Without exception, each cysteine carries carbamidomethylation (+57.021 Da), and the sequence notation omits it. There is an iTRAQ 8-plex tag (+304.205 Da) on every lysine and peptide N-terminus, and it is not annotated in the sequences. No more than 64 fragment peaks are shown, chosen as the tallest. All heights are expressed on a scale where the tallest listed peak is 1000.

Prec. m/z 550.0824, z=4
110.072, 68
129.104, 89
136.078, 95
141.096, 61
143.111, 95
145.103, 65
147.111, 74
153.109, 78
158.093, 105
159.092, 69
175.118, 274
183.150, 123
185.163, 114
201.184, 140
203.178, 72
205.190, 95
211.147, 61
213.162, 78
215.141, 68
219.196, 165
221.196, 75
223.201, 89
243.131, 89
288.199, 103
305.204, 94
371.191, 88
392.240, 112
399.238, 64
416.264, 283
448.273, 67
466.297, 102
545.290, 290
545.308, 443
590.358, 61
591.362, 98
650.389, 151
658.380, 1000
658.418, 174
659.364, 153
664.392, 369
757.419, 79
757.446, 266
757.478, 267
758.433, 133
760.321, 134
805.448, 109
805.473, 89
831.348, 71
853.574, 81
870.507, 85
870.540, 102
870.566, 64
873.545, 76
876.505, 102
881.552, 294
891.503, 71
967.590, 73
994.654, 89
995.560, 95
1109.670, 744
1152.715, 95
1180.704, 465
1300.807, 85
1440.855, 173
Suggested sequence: SGKLDAFLVLEQLR - 99%
Chemical formula: C86[13C]14H169N25[15N]2O27; Theoretical neutral mass: 2196.3092 Da; Mass error: -3.9 ppm; Backbone bonds with an ion: 12 of 13; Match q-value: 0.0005; Precursor neutral mass: 2196.300 Da
Peak labels: y1-NH3 158.093 | y1 175.118 | int. LE 243.131 | y2 288.199 | int. LEQ 371.191 | b1 392.240 | y3-NH3 399.238 | y3 416.264 | y4 545.308 | y5 658.380 | b7^2 664.392 | y6 757.446 | a3 853.574 | y7 870.540 | b3 881.552 | b4 994.654 | b5 1109.670 | a6 1152.715 | b6 1180.704 | b8 1440.855

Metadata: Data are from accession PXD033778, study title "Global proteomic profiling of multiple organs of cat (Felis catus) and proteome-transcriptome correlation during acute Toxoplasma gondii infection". The sample under study is from Felis catus. Sample conditions: time: 7 days post-infection. Proteolysis: trypsin. The instrument was TripleTOF 5600.